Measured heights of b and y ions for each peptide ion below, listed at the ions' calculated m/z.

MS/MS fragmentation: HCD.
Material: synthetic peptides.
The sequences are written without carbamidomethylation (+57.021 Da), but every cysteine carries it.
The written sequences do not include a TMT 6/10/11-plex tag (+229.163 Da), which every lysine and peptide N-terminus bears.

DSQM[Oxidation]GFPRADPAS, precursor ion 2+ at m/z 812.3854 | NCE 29
mass=1279.5736, height=1 (y12)
mass=917.4476, height=1 (y9)
mass=911.4130, height=4 (b6)
mass=759.8641, height=4 (b12²⁺)
mass=713.3577, height=4 (y7)
mass=707.3232, height=1 (b4)
mass=675.8191, height=100 (b10²⁺)
mass=582.7871, height=3 (b8²⁺)
mass=560.2878, height=5 (b3)
mass=432.2292, height=4 (b2)
mass=389.1667, height=1 (y4)
mass=345.1971, height=18 (b1)
mass=274.1397, height=10 (y3)

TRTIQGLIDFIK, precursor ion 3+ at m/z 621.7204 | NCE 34
mass=1034.6448, height=1 (y7)
mass=999.6149, height=4 (b7)
mass=886.5308, height=1 (b6)
mass=864.5392, height=8 (y5)
mass=751.4551, height=28 (y4)
mass=744.4428, height=7 (b11²⁺)
mass=688.9211, height=4 (y10²⁺)
mass=687.9008, height=18 (b10²⁺)
mass=636.4282, height=38 (y3)
mass=614.3666, height=100 (b9²⁺)
mass=588.3667, height=2 (b3)
mass=556.8531, height=29 (b8²⁺)
mass=500.3111, height=28 (b7²⁺)
mass=489.3598, height=22 (y2)
mass=487.3190, height=1 (b2)
mass=443.7690, height=6 (b6²⁺)
mass=415.2583, height=6 (b5²⁺)
mass=376.2757, height=30 (y1)
mass=351.2290, height=2 (b4²⁺)
mass=318.7177, height=1 (y3²⁺)
mass=294.6870, height=3 (b3²⁺)
mass=244.1631, height=1 (b2²⁺)

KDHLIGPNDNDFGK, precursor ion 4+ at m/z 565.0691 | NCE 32
mass=1065.6821, height=2 (b5)
mass=952.5980, height=2 (b4)
mass=839.4517, height=31 (b11²⁺)
mass=809.4355, height=2 (y5)
mass=781.9382, height=5 (b10²⁺)
mass=724.9167, height=19 (b9²⁺)
mass=702.4550, height=5 (b2)
mass=695.3926, height=10 (y4)
mass=667.4033, height=13 (b8²⁺)
mass=580.3656, height=31 (y3)
mass=561.8554, height=34 (b6²⁺)
mass=559.9702, height=17 (b11³⁺)
mass=533.3447, height=61 (b5²⁺)
mass=521.6279, height=6 (b10³⁺)
mass=483.6136, height=13 (b9³⁺)
mass=476.8026, height=37 (b4²⁺)
mass=445.2713, height=6 (b8³⁺)
mass=433.2972, height=100 (y2)
mass=420.2606, height=19 (b3²⁺)
mass=376.2757, height=15 (y1)
mass=374.9060, height=3 (b6³⁺)
mass=351.7312, height=12 (b2²⁺)
mass=290.6864, height=7 (y3²⁺)